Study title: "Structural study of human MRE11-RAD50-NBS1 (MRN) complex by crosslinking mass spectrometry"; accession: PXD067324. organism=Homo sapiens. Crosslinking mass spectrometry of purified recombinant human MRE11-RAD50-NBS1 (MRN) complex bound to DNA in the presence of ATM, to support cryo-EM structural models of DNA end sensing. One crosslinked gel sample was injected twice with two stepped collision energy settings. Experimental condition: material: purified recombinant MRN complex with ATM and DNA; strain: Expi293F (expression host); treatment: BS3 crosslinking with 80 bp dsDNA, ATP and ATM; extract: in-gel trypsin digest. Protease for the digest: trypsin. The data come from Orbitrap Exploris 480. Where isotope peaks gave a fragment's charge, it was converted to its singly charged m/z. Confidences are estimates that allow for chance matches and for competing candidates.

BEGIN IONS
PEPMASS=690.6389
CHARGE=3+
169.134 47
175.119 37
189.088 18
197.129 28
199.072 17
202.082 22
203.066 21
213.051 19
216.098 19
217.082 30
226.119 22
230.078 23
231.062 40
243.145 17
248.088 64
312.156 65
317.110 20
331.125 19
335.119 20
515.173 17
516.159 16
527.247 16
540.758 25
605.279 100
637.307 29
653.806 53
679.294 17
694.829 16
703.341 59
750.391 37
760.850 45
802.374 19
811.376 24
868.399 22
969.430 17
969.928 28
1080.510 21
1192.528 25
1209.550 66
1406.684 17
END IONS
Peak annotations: 169.134 internal-PV-CO, 189.088 internal-SE-CO, 197.129 internal-PV, 199.072 internal-SE-H2O, 202.082 internal-NS, 203.066 internal-SD, 216.098 internal-TN, 217.082 internal-SE, 226.119 b2-NH3, 230.078 y2-H2O, 231.062 y2-NH3, 243.145 b2, 248.088 y2, 312.156 internal-PVD, 317.110 y3-H2O, 331.125 internal-SEN, 335.119 y3, 527.247 internal-PVDTN, 540.758 b9^2+, 605.279 b10^2+, 637.307 b5, 653.806 b11^2+, 694.829 b12-NH3^2+, 703.341 b12^2+, 750.391 b6, 760.850 b13^2+, 802.374 b14-H2O^2+, 811.376 b14^2+, 868.399 b15^2+, 969.430 b17^2+, 969.928 y17-NH3^2+, 1080.510 b9, 1192.528 b10-NH3, 1209.550 b10
Ranking: {"NKEQHLSENEPVDTNSDN": 0.99}
Bond coverage: 12 of 17
From protein: Nibrin (NBN, O60934)
Position in protein: 503-520
Protein's organism: Homo sapiens